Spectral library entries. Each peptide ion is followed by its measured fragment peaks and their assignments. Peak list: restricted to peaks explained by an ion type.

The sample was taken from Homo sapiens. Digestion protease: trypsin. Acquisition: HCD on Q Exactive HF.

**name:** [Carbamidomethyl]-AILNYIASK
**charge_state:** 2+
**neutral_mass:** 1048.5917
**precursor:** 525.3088
| m/z | rel_int [%] | annotation |
| :--- | :--- | :--- |
| 84.0816 | 6 | immonium K-NH3 |
| 86.0973 | 65 | immonium L/I |
| 101.0718 | 42 | a1+ |
| 129.1030 | 9 | y1-H2O+ |
| 130.0865 | 4 | y1-NH3+ |
| 136.0764 | 70 | immonium Y |
| 147.1140 | 7 | y1+ |
| 157.1343 | 6 | int. IA-CO |
| 185.1284 | 3 | int. IA |
| 201.1250 | 1 | y4-NH3++ |
| 214.1562 | 100 | a2+ |
| 216.1366 | 2 | y2-H2O+ |
| 228.1365 | 11 | int. LN |
| 234.1441 | 7 | y2+ |
| 242.1514 | 16 | b2+ |
| 250.1221 | 2 | int. NY-CO |
| 278.1145 | 5 | int. NY |
| 305.1834 | 18 | y3+ |
| 355.2374 | 2 | b3+ |
| 391.1984 | 23 | int. LNY |
| 418.2708 | 7 | y4+ |
| 469.2778 | 1 | b4+ |
| 504.2856 | 5 | int. ILNY |
| 581.3349 | 6 | y5+ |
| 678.3362 | 2 | y6-NH3+ |
| 695.3727 | 13 | y6+ |
| 790.4509 | 2 | y7-H2O+ |
| 791.4451 | 2 | y7-NH3+ |
| 808.4600 | 37 | y7+ |
| 921.5328 | 3 | y8+ |
Reliability: very likely

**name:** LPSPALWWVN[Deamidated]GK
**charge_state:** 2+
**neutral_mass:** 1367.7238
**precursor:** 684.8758
| m/z | rel_int [%] | annotation |
| :--- | :--- | :--- |
| 129.1027 | 38 | y1-H2O+ |
| 130.0870 | 16 | y1-NH3+ |
| 141.1028 | 17 | int. PA-CO |
| 147.1135 | 25 | y1+ |
| 157.0978 | 41 | int. PS-CO |
| 159.0918 | 12 | immonium W |
| 169.0990 | 35 | int. PA |
| 183.1501 | 53 | a2+ |
| 185.0929 | 71 | int. PS |
| 185.1282 | 10 | int. AL |
| 204.1357 | 69 | y2+ |
| 211.1454 | 54 | b2+ |
| 238.1205 | 27 | int. SPA-H2O |
| 256.1302 | 19 | int. SPA |
| 280.1648 | 8 | b3-H2O+ |
| 282.1844 | 33 | int. PAL |
| 298.1769 | 34 | b3+ |
| 301.1533 | 8 | y3-H2O+ |
| 319.1637 | 100 | y3+ |
| 353.1839 | 13 | int. PSPA |
| 369.2137 | 8 | int. SPAL |
| 418.2328 | 43 | y4+ |
| 438.2721 | 9 | a5+ |
| 466.2704 | 19 | b5+ |
| 472.2332 | 12 | int. WWV |
| 536.2873 | 61 | y9++ |
| 571.2885 | 9 | y10-NH3++ |
| 579.8002 | 8 | y10++ |
| 587.2679 | 12 | int. WWVN[Deamidated] |
| 604.3124 | 54 | y5+ |
| 628.3281 | 16 | y11++ |
| 654.3393 | 24 | int. PALWW |
| 790.3896 | 58 | y6+ |
| 903.4839 | 39 | y7+ |
| 974.5277 | 22 | y8+ |
| 1071.5648 | 70 | y9+ |
| 1158.6134 | 34 | y10+ |
| 1255.6409 | 9 | y11+ |
Reliability: near certain